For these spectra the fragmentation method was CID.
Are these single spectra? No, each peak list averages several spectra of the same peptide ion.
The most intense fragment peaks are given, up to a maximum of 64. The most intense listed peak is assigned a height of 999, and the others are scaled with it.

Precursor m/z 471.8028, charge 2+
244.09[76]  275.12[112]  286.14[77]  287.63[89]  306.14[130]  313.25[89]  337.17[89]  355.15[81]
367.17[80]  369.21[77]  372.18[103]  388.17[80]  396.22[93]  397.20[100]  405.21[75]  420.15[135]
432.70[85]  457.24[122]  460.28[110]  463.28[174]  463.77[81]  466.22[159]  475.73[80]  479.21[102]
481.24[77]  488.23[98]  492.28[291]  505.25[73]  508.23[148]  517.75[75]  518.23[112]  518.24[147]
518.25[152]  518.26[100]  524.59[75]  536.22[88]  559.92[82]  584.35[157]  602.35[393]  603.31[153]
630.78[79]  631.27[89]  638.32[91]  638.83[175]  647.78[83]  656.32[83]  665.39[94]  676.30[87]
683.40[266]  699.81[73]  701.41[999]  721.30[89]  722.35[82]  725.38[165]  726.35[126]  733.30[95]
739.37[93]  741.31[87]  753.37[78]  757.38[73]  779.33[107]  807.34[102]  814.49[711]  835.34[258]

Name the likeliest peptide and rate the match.
KLVGGEVLK 0.99

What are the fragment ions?
internal GGE (244.09); internal GEV (286.14); a3 (313.25); parent-NH3++ (463.28); parent-NH3++ M+1 (463.77); b6 (584.35); y6 (602.35); b7-H2O (665.39); b7 (683.40); y7 (701.41); y8 (814.49)

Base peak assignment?
The peak at m/z 701.41 comes from y7, that is, the last 7 residues (VGGEVLK), charge 1+.